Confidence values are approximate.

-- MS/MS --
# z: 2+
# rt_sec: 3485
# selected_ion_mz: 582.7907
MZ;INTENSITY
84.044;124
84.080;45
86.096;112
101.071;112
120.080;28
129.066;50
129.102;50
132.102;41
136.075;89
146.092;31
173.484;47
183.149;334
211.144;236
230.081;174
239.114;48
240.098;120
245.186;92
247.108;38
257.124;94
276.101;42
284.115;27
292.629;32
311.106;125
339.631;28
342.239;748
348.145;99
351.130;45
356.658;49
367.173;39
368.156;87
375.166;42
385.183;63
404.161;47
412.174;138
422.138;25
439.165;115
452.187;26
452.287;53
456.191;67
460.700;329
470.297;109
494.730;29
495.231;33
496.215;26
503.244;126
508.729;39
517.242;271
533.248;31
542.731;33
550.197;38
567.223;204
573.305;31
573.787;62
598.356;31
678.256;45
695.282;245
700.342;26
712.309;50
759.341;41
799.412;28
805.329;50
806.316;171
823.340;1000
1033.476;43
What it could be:
* YM[Oxidation]QQQQPLL | secure, 99%
Modifications: oxidation on M2
Molecular formula: C51H81N13O16S
Calculated monoisotopic mass: 1163.5645 Da
Precursor error: +2.0 ppm
Bonds covered: 7 of 8
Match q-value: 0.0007
Protein match: Mitochondrial import receptor subunit TOM70 (TOMM70, O94826)
Residues whose order the peaks leave open: Y1-M2
Peak annotations: [(823.34, "b6"), (342.24, "y3"), (183.15, "PL-CO internal"), (695.28, "b5"), (211.14, "PL internal"), (567.22, "b4"), (806.32, "b6-NH3"), (311.11, "b2"), (84.04, "imm(Q-NH3)"), (439.17, "b3"), (86.10, "imm(L/I)"), (101.07, "imm(Q)"), (470.30, "y4"), (257.12, "QQ internal"), (245.19, "y2"), (136.08, "imm(Y)"), (385.18, "QQQ internal"), (573.79, "precursor-H2O++"), (452.29, "y4-H2O"), (805.33, "b6-H2O"), (404.16, "M[Oxidation]QQ internal"), (678.26, "b5-NH3"), (1033.48, "b8"), (276.10, "M[Oxidation]Q internal"), (375.17, "b3-CH4SO"), (759.34, "b6-CH4SO"), (132.10, "y1"), (550.20, "b4-NH3"), (247.11, "b2-CH4SO"), (598.36, "y5"), (422.14, "b3-NH3")]

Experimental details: The sample was obtained from Homo sapiens. Sample conditions: run type: fraction series; strain: SK-N-MC expressing HLA-A*02:01; material: cells; health: Ewing sarcoma; treatment: interferon gamma; dose: 100 IU/mL; time: 24 h; extract: HLA class I peptides (bb7.2 immunoprecipitation); fraction: 8. No digest: the peptides were measured without adding a protease. The mass spectrometer used was Orbitrap Fusion, with HCD as the fragmentation method.